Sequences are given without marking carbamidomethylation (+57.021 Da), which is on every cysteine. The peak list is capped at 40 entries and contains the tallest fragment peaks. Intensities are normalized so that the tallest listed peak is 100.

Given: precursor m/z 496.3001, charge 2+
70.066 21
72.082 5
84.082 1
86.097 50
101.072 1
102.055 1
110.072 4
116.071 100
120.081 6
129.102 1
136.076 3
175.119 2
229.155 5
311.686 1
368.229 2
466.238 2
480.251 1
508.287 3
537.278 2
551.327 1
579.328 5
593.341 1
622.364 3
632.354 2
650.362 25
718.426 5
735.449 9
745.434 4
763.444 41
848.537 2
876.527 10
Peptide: LGLSHAALLP
Chance of being right: 0.99
PTMs: none
Elemental formula: C46H78N12O12
Monoisotopic mass: 990.5862 Da
Precursor error: -0.6 ppm
Backbone bonds with an ion: 5 of 9
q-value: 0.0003
Protein's organism: Pseudomonas aeruginosa
Order not shown by the fragments: L1-H5
Peak identities: y1 116.07; immonium L/I 86.10; b8 763.44; b7 650.36; immonium P 70.07; b9 876.53; a8 735.45; y2 229.16; b6 579.33; immonium H 110.07; b8-H2O 745.43; a7 622.36; b5 508.29; a9 848.54; b7-H2O 632.35; a6 551.33

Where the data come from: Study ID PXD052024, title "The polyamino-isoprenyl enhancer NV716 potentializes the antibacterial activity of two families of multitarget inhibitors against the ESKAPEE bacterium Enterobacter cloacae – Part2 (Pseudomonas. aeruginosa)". The biological material was derived from Pseudomonas aeruginosa BWHPSA046. Conditions of this sample: strain: PAO1; material: total cell lysate; extract: streptavidin enrichment of desthiobiotin-clicked proteins. Enzyme: trypsin. Acquisition was done on Q Exactive Plus. Fragment peaks have been charge-reduced to 1+ wherever their charge could be determined.